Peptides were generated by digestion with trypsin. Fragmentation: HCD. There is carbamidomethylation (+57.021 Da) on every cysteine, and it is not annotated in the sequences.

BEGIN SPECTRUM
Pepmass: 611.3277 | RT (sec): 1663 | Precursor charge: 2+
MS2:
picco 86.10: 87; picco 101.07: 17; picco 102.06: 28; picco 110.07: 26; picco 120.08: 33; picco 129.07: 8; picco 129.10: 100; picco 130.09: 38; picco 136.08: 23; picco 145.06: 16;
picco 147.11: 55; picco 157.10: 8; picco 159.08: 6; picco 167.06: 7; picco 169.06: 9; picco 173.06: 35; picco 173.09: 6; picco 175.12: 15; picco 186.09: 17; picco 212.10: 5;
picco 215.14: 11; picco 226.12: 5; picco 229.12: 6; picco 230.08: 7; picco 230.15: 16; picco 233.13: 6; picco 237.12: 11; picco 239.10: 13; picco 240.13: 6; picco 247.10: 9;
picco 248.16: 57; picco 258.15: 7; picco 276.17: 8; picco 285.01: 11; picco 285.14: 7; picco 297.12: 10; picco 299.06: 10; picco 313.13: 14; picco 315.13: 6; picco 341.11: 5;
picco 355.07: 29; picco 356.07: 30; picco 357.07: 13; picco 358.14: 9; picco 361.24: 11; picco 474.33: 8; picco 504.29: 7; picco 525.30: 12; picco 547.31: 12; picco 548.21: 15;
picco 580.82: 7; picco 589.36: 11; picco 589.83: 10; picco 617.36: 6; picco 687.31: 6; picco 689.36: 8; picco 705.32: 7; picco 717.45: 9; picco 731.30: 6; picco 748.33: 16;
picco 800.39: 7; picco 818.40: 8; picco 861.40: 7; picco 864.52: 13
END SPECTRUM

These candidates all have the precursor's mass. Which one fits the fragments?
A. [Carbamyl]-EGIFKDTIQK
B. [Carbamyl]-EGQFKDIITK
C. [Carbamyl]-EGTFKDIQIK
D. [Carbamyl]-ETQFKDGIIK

Chosen: B ([Carbamyl]-EGQFKDIITK). Matched b and y ions stand at 4 for A, 12 for B, 4 for C and 3 for D.

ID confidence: very high, 99%
Interpreted peaks:
| m/z | ion |
|---|---|
| 86.10 | imm(L/I) |
| 101.07 | imm(Q) |
| 102.06 | imm(E) |
| 120.08 | imm(F) |
| 129.10 | y1-H2O |
| 130.09 | y1-NH3 |
| 145.06 | a1 |
| 147.11 | y1 |
| 173.06 | b1 |
| 186.09 | internal GQ |
| 215.14 | internal IT |
| 229.12 | internal DI |
| 230.08 | b2 |
| 230.15 | y2-H2O |
| 248.16 | y2 |
| 276.17 | internal FK |
| 341.11 | b3-NH3 |
| 358.14 | b3 |
| 361.24 | y3 |
| 474.33 | y4 |
| 504.29 | internal FKDI |
| 525.30 | y9(2+) |
| 717.45 | y6 |
| 731.30 | b6-NH3 |
| 748.33 | b6 |
| 861.40 | b7 |
| 864.52 | y7 |